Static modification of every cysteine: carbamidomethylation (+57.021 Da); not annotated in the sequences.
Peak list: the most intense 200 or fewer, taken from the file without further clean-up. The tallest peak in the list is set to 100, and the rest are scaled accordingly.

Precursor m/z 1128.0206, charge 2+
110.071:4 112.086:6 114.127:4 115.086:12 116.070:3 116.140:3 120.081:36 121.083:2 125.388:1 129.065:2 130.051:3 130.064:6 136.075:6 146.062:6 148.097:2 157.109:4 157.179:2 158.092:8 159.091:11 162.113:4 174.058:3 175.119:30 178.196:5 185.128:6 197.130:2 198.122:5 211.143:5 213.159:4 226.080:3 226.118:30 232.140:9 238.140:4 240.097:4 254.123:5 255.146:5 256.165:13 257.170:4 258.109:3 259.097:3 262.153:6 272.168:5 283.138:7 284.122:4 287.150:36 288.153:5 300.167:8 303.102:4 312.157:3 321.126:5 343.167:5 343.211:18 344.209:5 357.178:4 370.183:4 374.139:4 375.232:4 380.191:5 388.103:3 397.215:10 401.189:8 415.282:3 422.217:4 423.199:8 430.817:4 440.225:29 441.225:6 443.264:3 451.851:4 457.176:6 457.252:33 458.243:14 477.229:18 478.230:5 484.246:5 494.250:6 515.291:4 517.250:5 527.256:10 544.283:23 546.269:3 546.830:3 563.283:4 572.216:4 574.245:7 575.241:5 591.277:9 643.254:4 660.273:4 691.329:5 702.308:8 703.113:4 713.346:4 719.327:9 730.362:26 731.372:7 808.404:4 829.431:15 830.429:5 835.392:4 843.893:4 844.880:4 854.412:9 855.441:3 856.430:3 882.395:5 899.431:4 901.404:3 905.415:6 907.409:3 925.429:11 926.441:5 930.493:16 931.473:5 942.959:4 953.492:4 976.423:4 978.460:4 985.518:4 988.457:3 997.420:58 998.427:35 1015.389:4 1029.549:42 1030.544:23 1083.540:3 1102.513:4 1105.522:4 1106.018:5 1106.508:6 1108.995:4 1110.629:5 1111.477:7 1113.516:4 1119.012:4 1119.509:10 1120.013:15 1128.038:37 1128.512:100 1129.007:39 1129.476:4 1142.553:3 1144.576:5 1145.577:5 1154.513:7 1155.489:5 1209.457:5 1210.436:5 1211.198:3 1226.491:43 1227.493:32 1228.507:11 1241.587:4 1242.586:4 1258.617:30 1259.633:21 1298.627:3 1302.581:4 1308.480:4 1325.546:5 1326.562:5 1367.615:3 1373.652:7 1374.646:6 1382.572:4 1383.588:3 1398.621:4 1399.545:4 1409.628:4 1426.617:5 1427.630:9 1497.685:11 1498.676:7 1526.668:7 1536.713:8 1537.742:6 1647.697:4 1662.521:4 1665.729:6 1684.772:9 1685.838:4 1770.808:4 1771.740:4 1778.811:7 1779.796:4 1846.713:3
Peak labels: 175.119 is y1, 232.140 is y2, 457.252 is y4, 544.283 is y5, 730.362 is y6, 829.431 is y7, 930.493 is y8, 1029.549 is y9, 1144.576 is y10, 1258.617 is y11, 1373.652 is y12, 1536.713 is y13, 1778.811 is y15, 174.058 is b1, 321.126 is b2, 477.229 is b3, 591.277 is b4, 719.327 is b5, 882.395 is b6, 997.420 is b7, 1111.477 is b8, 1226.491 is b9, 1325.546 is b10, 1426.617 is b11, 157.109 is y1-18, 158.092 is y1-17, 440.225 is y4-17, 527.256 is y5-17, 713.346 is y6-17, 1241.587 is y11-17, 574.245 is b4-17, 702.308 is b5-17, 1209.457 is b9-17, 146.062 is a1, 1398.621 is a11, 1119.012 is p-18^2+, 1119.509 is p-17^2+, 198.122 is int(PQ-28), 226.118 is int(PQ), 283.138 is int(PQG), 112.086 is imm(R-17), 120.081 is imm(F), 136.075 is imm(Y), 159.091 is imm(W), 121.083 is imm(F) M+1, 441.225 is y4-17 M+1, 478.230 is b3 M+1, 731.372 is y6 M+1, 830.429 is y7 M+1, 998.427 is b7 M+1, 1030.544 is y9 M+1, 1120.013 is p-17^2+ M+1, 1145.577 is y10 M+1, 1227.493 is b9 M+1, 1228.507 is b9 M+2, 1242.586 is y11-17 M+1, 1374.646 is y12 M+1, 1427.630 is b11 M+1
Proposed peptide: [Acetyl]-MFRNQYDNDVTVWSPQGR [very strong, 99%]
Precursor mass error: +1.8 ppm
Share of listed intensity explained: 49%
Bonds covered: 16 of 17
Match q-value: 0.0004
Protein's organism: Mus musculus
Order taken from the database: P15-Q16

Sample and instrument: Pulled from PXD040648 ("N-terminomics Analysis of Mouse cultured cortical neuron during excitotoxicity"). Taxonomy: Mus musculus. Experimental condition: strain: C57BL/6; material: primary cortical neurons (embryonic, 7 days in vitro); medium: neurobasal medium with B27; extract: N-terminal peptide enrichment (TAILS); fraction: fraction 1. enzyme=trypsin. The fragmentation method was HCD, and the measurements were made on LTQ Orbitrap.